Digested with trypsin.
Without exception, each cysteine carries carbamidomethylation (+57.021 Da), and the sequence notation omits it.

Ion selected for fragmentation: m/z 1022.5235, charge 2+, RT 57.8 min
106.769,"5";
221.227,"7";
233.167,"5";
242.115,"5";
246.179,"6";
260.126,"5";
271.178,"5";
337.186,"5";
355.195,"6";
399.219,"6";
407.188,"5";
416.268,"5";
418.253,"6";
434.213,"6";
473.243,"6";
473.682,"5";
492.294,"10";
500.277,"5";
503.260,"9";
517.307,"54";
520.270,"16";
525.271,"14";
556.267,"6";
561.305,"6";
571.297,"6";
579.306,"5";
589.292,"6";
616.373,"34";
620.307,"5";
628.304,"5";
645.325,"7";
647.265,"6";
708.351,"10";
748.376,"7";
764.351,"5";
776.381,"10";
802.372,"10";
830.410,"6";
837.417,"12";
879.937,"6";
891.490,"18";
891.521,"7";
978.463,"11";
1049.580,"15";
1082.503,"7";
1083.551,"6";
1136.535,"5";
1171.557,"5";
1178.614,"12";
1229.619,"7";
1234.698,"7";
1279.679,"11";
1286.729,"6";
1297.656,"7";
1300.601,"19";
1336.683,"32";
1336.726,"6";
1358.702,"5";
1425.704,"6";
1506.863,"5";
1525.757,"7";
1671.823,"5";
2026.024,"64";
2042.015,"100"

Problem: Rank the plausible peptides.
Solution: ASTIFSTGTESAFQVTQIR
Posterior probability: 0.99

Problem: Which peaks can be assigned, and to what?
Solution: 416.268: y(3), 517.307: y(4), 616.373: y(5), 891.490: y(7), 1049.580: y(9), 1178.614: y(10), 1279.679: y(11), 1336.683: y(12), 1671.823: y(15), 260.126: b(3), 520.270: b(5), 708.351: b(7), 1082.503: b(11), 1300.601: b(13), 271.178: y(2)-NH3, 500.277: y(4)-NH3, 242.115: b(3)-H2O, 355.195: b(4)-H2O, 589.292: b(6)-H2O

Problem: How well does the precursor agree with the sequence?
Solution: With a calculated m/z of 1022.5209, the error comes to +2.5 ppm.

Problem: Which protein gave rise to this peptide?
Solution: Zinc finger ZZ-type and EF-hand domain-containing protein 1 (ZZEF1, O43149), residues 568 to 586.

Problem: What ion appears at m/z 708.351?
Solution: Assignment for m/z 708.351: b(7), i.e. the first 7 residues (ASTIFST), charge 1+.

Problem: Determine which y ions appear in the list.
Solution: y3, y4, y5, y7, y9, y10, y11, y12 and y15.